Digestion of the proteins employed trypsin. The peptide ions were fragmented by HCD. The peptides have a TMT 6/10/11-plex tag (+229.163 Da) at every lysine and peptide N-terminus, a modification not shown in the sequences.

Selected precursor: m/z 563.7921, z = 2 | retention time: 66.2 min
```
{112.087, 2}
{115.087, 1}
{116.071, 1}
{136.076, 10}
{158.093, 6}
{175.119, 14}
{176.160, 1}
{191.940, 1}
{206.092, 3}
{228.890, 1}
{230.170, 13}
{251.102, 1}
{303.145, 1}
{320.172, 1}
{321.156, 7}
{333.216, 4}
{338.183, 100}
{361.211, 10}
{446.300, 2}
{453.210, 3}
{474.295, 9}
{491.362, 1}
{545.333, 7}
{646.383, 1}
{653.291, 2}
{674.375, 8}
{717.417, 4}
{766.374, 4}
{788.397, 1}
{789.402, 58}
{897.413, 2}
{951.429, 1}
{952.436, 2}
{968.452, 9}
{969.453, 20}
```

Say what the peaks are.
175.119: y1
338.183: y2
453.210: y3
653.291: y5
766.374: y6
361.211: b1
474.295: b2
545.333: b3
674.375: b4
789.402: b5
158.093: y1-NH3
320.172: y2-H2O
321.156: y2-NH3
333.216: a1
446.300: a2
646.383: a4
112.087: imm. R-NH3
136.076: imm. Y
230.170: tag ion

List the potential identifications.
MLAEDYR, probability 0.99

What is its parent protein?
Aminopeptidase (CYJ91_13175, A0AAP8IZ23), residues 207 to 213 (not unique: other genes encoding it, 2).

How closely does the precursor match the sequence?
The calculated m/z is 563.7918, so the error is +0.5 ppm.

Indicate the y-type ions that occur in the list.
y1, y2, y3, y5 and y6.